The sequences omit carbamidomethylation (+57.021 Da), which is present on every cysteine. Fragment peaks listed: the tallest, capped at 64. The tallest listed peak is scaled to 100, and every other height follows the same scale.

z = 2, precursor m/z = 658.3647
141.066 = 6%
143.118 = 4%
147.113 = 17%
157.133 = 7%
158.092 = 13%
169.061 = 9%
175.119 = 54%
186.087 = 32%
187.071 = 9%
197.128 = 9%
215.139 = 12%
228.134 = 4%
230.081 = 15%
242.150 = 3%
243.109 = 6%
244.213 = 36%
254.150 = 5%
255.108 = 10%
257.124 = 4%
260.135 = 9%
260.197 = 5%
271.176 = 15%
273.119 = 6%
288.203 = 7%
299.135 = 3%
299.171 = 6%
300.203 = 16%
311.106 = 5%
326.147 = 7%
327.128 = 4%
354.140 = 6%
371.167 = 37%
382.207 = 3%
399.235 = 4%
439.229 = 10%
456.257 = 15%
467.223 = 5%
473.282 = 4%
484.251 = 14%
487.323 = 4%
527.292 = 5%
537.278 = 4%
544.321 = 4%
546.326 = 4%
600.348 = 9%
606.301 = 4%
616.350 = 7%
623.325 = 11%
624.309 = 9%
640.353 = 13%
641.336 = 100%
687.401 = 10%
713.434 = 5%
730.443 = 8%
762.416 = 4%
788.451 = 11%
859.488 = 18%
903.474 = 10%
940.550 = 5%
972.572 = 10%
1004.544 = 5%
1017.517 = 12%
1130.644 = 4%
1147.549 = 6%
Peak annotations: [(147.11, "y1"), (546.33, "y5"), (730.44, "y7"), (859.49, "y8"), (972.57, "y9"), (1130.64, "y11"), (186.09, "b2"), (273.12, "b3"), (169.06, "b2-NH3"), (255.11, "b3-H2O"), (326.15, "b4-H2O"), (327.13, "b4-NH3"), (439.23, "b5-H2O"), (158.09, "a2"), (299.17, "int. AIN")]
Putative peptide: ANSAIEAINTIAK [98%]
Elemental formula: C56H98N16O20
Mass error: +0.4 ppm
Bond coverage: 7 of 12
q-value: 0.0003
Source protein: Mitochondrial carrier protein, putative (EHI_095150, C4M4S8)
Protein positions: 226-238
Protein's organism: Entamoeba histolytica
Residues whose order the peaks leave open: A1-N2, A7-I8, N9-A12
Probable co-eluting peptide: EGLNDTAENLLK [z=2] - b2 187.07, y2 260.20, y4 487.32, y6 687.40, y7 788.45, y8 903.47, y9 1017.52

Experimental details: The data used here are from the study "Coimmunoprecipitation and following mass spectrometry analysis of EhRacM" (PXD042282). organism=Entamoeba histolytica HM-1:IMSS. Conditions of this sample: strain: HM-1:IMSS; material: trophozoites; genotype: empty vector (pEhEx-HA mock); treatment: DSP crosslinking; medium: BIS medium; extract: anti-HA co-immunoprecipitation eluate. Enzymatic digestion was performed using trypsin. The mass spectrometer was Orbitrap Fusion Lumos.